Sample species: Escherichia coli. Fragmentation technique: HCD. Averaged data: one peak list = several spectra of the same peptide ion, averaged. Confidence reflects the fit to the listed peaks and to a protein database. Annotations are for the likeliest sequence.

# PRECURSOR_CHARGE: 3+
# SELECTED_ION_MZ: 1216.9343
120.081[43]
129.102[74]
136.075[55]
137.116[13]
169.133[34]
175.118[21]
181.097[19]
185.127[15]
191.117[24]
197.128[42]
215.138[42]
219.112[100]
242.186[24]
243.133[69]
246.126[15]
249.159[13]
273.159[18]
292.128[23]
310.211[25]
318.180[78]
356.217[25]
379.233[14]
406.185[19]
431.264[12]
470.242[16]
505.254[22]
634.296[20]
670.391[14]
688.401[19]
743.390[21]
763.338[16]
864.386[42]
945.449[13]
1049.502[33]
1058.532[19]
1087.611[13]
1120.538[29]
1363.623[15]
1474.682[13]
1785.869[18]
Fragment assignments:
120.081	F immonium
169.133	int PV-CO
175.118	y1+
191.117	a2+
197.128	int PV
215.138	int LT
219.112	b2+
242.186	int LK
310.211	int PVL
318.180	b3+
406.185	y3+
431.264	b4+
470.242	int PVLC(cam)
505.254	y4+
634.296	y5+
670.391	b6-H2O+
688.401	b6+
763.338	y6+
864.386	y7+
1049.502	y9+
1087.611	b10+
1120.538	y10+
1363.623	y12+
Suggested sequence: FAVLKEQGLTPVLC(cam)IGETEAENEAGKTEEVC(cam)AR
Confidence in the match: 0.90
Mods: carbamidomethylation on C14 and carbamidomethylation on C31
Bond coverage: 14 of 32
Order not shown by the fragments: F1-A2, K5-E6, Q7-T10, P11-E21, N22-E23, G25-K26, C31-A32